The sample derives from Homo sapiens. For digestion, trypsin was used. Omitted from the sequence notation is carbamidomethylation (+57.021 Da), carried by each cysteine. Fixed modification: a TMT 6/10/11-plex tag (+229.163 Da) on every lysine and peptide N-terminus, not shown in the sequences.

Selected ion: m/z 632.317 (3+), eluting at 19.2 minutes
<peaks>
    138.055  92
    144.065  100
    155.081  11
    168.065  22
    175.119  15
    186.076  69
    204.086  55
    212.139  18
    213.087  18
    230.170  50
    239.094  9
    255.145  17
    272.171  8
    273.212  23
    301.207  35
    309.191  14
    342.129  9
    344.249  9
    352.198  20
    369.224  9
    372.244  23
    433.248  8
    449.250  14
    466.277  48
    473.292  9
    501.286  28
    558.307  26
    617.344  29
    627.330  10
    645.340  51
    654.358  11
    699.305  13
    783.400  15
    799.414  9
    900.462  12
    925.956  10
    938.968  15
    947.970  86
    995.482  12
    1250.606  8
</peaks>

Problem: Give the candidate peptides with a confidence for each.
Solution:
1) AAEGSPGTPDESTPPPR | 99%

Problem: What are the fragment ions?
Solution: 175.119 is y1; 230.170 is cleaved tag; 255.145 is y2-17; 272.171 is y2; 273.212 is a1; 301.207 is b1; 342.129 is internal PDE; 344.249 is a2; 352.198 is y3-17; 369.224 is y3; 372.244 is b2; 449.250 is y4-17; 466.277 is y4; 473.292 is a3; 501.286 is b3; 558.307 is b4; 617.344 is a5; 627.330 is b5-18; 645.340 is b5; 654.358 is y6; 783.400 is y7; 799.414 is b7; 900.462 is b8; 947.970 is parent^2; 995.482 is y9; 1250.606 is y12

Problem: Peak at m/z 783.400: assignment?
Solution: For m/z 783.400, the assignment is y7: the last 7 residues (ESTPPPR), charge 1+.

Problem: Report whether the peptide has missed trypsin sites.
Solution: No site was missed.